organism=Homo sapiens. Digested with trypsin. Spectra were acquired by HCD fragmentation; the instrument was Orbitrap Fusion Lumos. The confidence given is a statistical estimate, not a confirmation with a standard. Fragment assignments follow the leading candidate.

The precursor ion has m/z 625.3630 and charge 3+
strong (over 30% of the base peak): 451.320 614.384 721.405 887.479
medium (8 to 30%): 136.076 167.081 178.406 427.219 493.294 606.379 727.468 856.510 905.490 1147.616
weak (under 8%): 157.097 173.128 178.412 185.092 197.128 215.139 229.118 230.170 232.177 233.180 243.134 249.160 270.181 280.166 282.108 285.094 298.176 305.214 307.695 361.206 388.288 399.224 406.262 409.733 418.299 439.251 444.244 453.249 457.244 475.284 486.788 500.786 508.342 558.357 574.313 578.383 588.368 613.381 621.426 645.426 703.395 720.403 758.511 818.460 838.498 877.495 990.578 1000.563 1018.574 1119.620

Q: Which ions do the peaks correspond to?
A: 451.320 [y1+ +K(+304.21)]; 614.384 [y2+ +Y]; 307.695 [y2++]; 727.468 [y3+ +I]; 856.510 [y4+ +E]; 406.262 [b1+ +(+304.21)-T]; 493.294 [b2+ +S]; 606.379 [b3+ +L]; 721.405 [b4+ +D]; 818.460 [b5+ +P]; 905.490 [b6+ +S]; 1018.574 [b7+ +L]; 1147.616 [b8+ +E]; 838.498 [y4-H2O+]; 475.284 [b2-H2O+]; 588.368 [b3-H2O+]; 703.395 [b4-H2O+]; 887.479 [b6-H2O+]; 1000.563 [b7-H2O+]; 578.383 [a3+]; 877.495 [a6+]; 990.578 [a7+]; 1119.620 [a8+]; 157.097 [PS-CO internal]; 167.081 [PS-H2O internal]; 185.092 [PS internal]; 215.139 [LE-CO internal]; 229.118 [LD internal]; 243.134 [LE internal]; 280.166 [PSL-H2O internal]; 298.176 [PSL internal]; 427.219 [PSLE internal]; 136.076 [Imm-Y]; 305.214 [whole tag]

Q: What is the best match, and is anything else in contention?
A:
* (+304.21)-TSLDPSLEIYK(+304.21) (confidence 0.99)

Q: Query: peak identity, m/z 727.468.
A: The m/z 727.468 peak is y3+, meaning the last 3 residues (IYK), charge 1+.

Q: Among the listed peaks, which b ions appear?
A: b1, b2, b3, b4, b5, b6, b7 and b8.

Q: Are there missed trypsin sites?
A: Missed sites: 0.